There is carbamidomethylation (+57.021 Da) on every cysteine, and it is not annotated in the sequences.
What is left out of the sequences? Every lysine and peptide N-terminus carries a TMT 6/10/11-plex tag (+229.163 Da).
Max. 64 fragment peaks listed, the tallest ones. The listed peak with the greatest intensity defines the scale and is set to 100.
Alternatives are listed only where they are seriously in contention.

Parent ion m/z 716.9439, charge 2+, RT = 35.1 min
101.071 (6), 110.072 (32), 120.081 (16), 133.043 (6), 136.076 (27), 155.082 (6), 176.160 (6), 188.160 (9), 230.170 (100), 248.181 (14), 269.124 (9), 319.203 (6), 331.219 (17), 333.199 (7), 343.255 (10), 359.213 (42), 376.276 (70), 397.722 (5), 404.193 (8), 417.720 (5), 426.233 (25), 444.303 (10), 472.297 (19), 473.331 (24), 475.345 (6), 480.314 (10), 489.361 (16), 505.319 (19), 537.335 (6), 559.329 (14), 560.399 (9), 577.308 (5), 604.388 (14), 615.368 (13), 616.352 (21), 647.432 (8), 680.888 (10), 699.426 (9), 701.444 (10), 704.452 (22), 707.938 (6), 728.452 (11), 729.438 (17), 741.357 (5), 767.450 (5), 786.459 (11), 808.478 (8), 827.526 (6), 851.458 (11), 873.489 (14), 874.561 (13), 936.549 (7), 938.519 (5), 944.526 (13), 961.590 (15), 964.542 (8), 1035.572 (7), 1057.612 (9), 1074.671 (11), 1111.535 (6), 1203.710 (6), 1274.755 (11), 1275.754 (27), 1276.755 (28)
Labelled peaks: cleaved tag = 230.170; a(1) = 331.219; b(1) = 359.213; y(1) = 376.276; a(2) = 444.303; b(2) = 472.297; y(2) = 489.361; b(3) = 559.329; y(3) = 560.399; b(4) = 616.352; y(4) = 647.432; a(5) = 701.444; y(5) = 704.452; p-H2O 2+ = 707.938; b(5) = 729.438; b(6) = 786.459; b(7) = 873.489; y(7) = 874.561; b(8) = 944.526; y(8) = 961.590; b(9) = 1057.612; y(9) = 1074.671
Candidate peptides:
* ELSGLGSALK (very strong, 99%)
PTMs: only the fixed ones | Theoretical neutral mass: 1431.8703 Da | Error: +2.1 ppm | Bond coverage: 9 of 9 | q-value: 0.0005 | Protein match: Very long-chain specific acyl-CoA dehydrogenase, mitochondrial (ACADVL, P49748) | Position in protein: 483-492 | Precursor neutral mass: 1431.873 Da | Residues whose order the peaks leave open: none
Probably mixed in: LHGQEGLFPGNYVEK/3 at m/z 716.07, with b(2) = 480.314; y(2) = 505.319; b(3) = 537.335; y(3) = 604.388; y(4) = 767.450; b(6) = 851.458; y(6) = 938.519; b(7) = 964.542; y(7) = 1035.572

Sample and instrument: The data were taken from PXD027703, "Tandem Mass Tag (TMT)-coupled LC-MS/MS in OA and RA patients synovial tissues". The material is from Homo sapiens. Sample details: run type: fraction series; material: synovial tissue; mixed groups: rheumatoid arthritis pools and osteoarthritis pools; extract: high pH reversed-phase peptide fraction. The protease here was trypsin. MS/MS on Q Exactive, fragmentation by HCD.